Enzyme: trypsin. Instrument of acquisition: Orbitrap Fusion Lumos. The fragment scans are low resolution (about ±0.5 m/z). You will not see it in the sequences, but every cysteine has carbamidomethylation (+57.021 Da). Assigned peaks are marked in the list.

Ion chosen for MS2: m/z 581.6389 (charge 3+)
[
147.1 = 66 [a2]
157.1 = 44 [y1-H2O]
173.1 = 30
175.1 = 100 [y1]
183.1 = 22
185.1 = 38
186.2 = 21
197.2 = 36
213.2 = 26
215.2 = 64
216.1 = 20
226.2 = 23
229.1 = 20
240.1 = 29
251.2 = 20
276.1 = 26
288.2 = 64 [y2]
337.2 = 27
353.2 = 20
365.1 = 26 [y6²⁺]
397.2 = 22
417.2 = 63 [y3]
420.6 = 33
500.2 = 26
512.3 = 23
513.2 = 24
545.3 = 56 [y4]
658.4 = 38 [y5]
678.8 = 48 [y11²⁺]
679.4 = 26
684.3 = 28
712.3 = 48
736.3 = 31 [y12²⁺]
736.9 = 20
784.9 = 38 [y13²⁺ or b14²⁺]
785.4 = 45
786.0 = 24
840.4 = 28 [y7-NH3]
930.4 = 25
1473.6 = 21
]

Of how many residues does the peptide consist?
Its length is 15 residues.

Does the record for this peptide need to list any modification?
Negative.

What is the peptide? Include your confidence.
1. SSPDDRLDQALKELR (99%)

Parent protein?
Type IV methyl-directed restriction enzyme EcoKMrr (mrr, P24202), residues 138 to 152.

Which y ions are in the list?
y1, y2, y3, y4, y5, y6, y11 and y12.